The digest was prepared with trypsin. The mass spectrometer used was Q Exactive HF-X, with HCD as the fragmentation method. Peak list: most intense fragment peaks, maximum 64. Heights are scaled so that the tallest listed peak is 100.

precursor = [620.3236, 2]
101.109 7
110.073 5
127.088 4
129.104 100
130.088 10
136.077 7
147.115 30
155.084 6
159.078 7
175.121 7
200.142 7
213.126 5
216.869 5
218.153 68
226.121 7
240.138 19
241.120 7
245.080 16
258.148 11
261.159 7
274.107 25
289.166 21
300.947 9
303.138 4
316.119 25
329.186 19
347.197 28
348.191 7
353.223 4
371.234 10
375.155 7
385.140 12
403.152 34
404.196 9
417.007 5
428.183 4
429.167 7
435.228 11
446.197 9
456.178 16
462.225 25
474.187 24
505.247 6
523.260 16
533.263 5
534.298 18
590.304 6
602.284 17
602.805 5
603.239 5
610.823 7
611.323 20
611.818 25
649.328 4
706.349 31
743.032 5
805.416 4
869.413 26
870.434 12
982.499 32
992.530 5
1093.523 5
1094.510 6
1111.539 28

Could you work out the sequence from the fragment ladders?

The precursor, m/z 620.3236 with charge state 2+, has neutral mass 1238.633 Da.

Here is the y series, read from the C-terminus and starting from water plus a proton (19.018):
y1 147.115: +128.097 = K
y2 261.159: +114.044 = N
y3 348.191: +87.032 = S
y4 435.228: +87.037 = S
y6 649.328: +214.100 = a gap consistent with D + V
y8 869.413: +220.085 = a gap consistent with G + Y
y9 982.499: +113.086 = L/I
y10 1111.539: +129.040 = E
End of the y ladder to MH+: 128.10 = K

b series, read from the N-terminus, beginning at a proton (1.007):
b2 258.148: +257.141 = a gap consistent with E + K, or R + T
b3 371.234: +113.086 = L/I
b4 534.298: +163.064 = Y
b6 706.349: +172.051 = a gap consistent with D + G
b7 805.416: +99.067 = V
b(n) 1093.523: +288.107 = a gap consistent with C(+57.02) + K, or C(+57.02) + Q
From the last b ion up to MH+ less water: 128.11 = K

The complement of y 649.328 lies 57.02 from b 534.298: G
The complement of y 649.328 lies 115.03 from b 706.349: D

Peptide matched to the spectrum: KELYGDVSSNK, computed mass 1238.614 Da. The mass differences alone cannot distinguish L from I.

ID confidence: very strong
What each peak is:
ion	m/z
a1	101.109
y1-18	129.104
y1-17	130.088
imm. Y	136.077
y1	147.115
b2-18	240.138
b2-17	241.120
b2	258.148
y2	261.159
y3	348.191
b3-18	353.223
b3	371.234
y4	435.228
b4	534.298
precursor-18^2+	611.323
precursor-17^2+	611.818
y6	649.328
b6	706.349
b7	805.416
y8	869.413
y9	982.499
b10	1093.523
y10-17	1094.510
y10	1111.539